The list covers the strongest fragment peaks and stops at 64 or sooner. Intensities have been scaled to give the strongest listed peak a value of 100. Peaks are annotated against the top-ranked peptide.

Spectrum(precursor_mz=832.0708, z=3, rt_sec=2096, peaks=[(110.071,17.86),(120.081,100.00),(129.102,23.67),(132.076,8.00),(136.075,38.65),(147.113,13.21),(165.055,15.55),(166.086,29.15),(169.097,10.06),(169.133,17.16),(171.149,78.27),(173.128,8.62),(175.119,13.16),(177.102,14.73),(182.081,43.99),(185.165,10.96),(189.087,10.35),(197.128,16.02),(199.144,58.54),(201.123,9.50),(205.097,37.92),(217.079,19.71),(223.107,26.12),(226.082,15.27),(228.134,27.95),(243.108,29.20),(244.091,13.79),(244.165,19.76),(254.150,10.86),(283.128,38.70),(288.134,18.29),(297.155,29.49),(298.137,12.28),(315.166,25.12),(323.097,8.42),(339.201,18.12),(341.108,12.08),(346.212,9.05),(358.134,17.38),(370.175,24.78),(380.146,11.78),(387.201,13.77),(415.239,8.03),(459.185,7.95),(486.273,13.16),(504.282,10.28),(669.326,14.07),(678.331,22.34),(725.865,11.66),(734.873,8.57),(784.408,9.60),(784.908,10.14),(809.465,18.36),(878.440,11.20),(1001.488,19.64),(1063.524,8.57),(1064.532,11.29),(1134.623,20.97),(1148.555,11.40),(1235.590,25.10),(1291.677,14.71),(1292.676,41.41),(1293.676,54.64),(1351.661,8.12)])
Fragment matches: y1 = 182.081; y2 = 283.128; b2 = 199.144; b3 = 346.212; b5 = 504.282; b13^2 = 678.331; b14^2 = 734.873; b15^2 = 784.408; b17^2 = 878.440; y3-18 = 380.146; b5-18 = 486.273; b13-18^2 = 669.326; b14-18^2 = 725.865; b22-17^2 = 1148.555; a2 = 171.149; internal-AKD = 315.166; internal-NQD = 358.134; internal-NQDT = 459.185; Imm-H = 110.071; Imm-F = 120.081; Imm-Y = 136.075; b15^2 13C = 784.908
Match: VVFSAPAKDDSHTIVMGVNQDTY
Assignment confidence: good, 90%
Chemical formula: C109H168N28O37S
Precursor mass error: +2.4 ppm
Share of listed intensity explained: 43%
Cleavages seen: 9 of 22
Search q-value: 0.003
Measured neutral mass: 2493.191 Da
Termini: one end was not made by the enzyme

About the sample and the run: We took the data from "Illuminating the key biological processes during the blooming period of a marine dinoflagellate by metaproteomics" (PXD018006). The specimen is from Prorocentrum donghaiense. The sample: material: cells (field phytoplankton); setting: coastal sea, dinoflagellate bloom area; extract: tryptic peptides, high-pH reversed-phase fraction. Cleavage enzyme: trypsin. Tandem mass spectra were obtained on Q Exactive HF by means of HCD fragmentation.